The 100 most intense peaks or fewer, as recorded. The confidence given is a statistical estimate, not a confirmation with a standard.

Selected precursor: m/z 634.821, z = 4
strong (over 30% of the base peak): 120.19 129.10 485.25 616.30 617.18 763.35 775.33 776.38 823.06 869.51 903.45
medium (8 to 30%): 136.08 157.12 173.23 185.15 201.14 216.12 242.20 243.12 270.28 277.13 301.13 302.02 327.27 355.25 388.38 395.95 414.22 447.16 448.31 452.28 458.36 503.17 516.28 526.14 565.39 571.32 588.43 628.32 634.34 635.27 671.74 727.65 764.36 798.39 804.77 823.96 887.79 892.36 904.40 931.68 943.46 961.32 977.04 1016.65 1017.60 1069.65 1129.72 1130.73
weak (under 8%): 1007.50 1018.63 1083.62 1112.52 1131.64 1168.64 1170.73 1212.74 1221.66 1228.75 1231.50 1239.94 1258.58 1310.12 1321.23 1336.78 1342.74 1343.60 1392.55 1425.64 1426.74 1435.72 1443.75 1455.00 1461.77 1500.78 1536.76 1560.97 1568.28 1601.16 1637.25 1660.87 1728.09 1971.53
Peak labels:
120.19,imm(F)
136.08,imm(Y)
157.12,y(1)-H2O
301.13,b(2)
388.38,y(6)²⁺
414.22,b(3)
447.16,b(7)²⁺
448.31,y(3)
452.28,y(7)²⁺
485.25,b(4)
565.39,y(9)²⁺
616.30,b(5)
617.18,b(5) isotope
671.74,y(11)²⁺
763.35,b(6)
775.33,y(6)
776.38,y(6) isotope
823.06,y(14)²⁺
887.79,y(15)²⁺
892.36,b(7)
903.45,y(7)
904.40,y(7) isotope
961.32,y(16)²⁺ or b(8)-H2O
1016.65,y(8)
1017.60,y(8) isotope
1112.52,y(9)-NH3
1129.72,y(9)
1130.73,y(9) isotope
1228.75,y(10)
1342.74,y(11)
Interpretation: HYIAMFESSQNVLLKPTESWR
Match confidence: 99%
Chemical formula: C115H174N30O33S | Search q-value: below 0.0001 | Protein's organism: Homo sapiens | Order not fixed by the main ion series: H1-Y2, S8-Q10, P16-E18, S19-R21

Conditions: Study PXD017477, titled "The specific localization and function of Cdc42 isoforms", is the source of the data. Species: Homo sapiens. The study asks whether the two splice isoforms of CDC42, the ubiquitous (CDC42u) and the brain isoform (CDC42b), bind different partners. GFP-tagged constitutively active forms of each isoform, and a GFP-only control, were expressed in HEK cells and pulled down with GFP-Trap beads. Co-precipitated proteins were identified by LC-MS/MS with 4 replicates per condition. GFP-Trap pull-down from transfected HEK cell lysates, on-bead trypsin/LysC digestion, C18 StageTip desalting; nanoLC C18 50 cm, 100 min gradient, Orbitrap Fusion with HCD and ion-trap MS/MS; Sequest HT/Proteome Discoverer search results (.msf). Recorded for this sample: strain: HEK; material: cell lysate; extract: GFP-Trap immunoprecipitation, on-bead trypsin/LysC digest; time: 2 days after transfection. Digestion was done with trypsin. Fragmentation: HCD; instrument: Orbitrap Fusion. Low-resolution MS/MS; allow 0.5 m/z on fragment masses.